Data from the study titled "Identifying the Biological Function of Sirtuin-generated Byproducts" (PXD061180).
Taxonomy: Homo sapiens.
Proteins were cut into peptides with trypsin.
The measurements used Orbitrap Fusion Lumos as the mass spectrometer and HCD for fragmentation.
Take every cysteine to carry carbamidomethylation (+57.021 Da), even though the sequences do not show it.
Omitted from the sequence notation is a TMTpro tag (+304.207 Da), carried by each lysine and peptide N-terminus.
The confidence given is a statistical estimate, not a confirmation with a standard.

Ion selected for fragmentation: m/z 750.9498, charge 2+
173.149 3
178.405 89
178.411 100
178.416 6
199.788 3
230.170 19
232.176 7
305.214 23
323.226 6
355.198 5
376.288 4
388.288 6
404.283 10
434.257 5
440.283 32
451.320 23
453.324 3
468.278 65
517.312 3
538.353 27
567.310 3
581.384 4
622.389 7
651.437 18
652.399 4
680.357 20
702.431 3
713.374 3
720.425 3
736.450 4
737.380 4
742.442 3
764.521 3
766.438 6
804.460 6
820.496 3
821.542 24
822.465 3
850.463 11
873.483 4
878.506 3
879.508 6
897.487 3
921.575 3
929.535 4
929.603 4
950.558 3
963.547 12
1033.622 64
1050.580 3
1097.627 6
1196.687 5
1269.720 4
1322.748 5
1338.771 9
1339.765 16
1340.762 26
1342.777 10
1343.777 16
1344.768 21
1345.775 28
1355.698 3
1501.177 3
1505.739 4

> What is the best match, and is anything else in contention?
- YPDGIISK (confident)

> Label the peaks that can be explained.
451.320 = y1 +K, 538.353 = y2 +S, 651.437 = y3 +I, 764.521 = y4 +I, 821.542 = y5 +G, 1033.622 = y7 +PD, 517.312 = y7^2, 468.278 = b1 +Y, 680.357 = b3 +PD, 737.380 = b4 +G, 850.463 = b5 +I, 963.547 = b6 +I, 1050.580 = b7 +S, 440.283 = a1, 822.465 = a5, 742.442 = precursor-NH3^2, 305.214 = whole tag

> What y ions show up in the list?
y1, y2, y3, y4, y5 and y7.

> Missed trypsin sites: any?
No, none.